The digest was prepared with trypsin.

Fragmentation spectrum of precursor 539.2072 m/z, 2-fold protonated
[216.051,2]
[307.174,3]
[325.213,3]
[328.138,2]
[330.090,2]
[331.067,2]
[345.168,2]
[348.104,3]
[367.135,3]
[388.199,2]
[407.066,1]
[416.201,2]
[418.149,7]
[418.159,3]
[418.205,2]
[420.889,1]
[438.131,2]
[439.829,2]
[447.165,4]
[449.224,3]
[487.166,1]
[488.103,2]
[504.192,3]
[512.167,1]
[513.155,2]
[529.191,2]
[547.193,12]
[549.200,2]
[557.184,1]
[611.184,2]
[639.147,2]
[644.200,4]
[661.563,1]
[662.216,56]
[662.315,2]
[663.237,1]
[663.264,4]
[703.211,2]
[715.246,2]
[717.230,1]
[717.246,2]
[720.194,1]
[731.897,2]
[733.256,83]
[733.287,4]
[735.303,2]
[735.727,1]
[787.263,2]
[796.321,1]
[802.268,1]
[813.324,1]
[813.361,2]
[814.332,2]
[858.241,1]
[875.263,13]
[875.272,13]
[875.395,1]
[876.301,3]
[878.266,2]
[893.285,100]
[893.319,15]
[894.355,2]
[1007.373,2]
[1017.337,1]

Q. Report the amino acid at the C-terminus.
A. R = arginine.

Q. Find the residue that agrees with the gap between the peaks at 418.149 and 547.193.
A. For a gap of 129.044, the match is glutamate (E), with residue mass 129.043.

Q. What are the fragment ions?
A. 367.135 [y5++] | 388.199 [a4+] | 416.201 [b4+] | 418.149 [y2+] | 547.193 [y3+] | 644.200 [y4-H2O+] | 662.216 [y4+] | 715.246 [y5-H2O+] | 733.256 [y5+] | 875.272 [y6-H2O+] | 893.285 [y6+]

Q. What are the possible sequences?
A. ALC(+57.02)ADEY(+79.97)R
P(correct): 0.99
Competing matches: none found

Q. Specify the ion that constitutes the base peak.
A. m/z 893.285 is assigned as y6+, that is, the last 6 residues (CADEYR), charge 1+.

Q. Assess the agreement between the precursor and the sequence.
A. A theoretical m/z of 539.2072 puts the error at 0.0 ppm.

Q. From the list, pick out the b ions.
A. b4.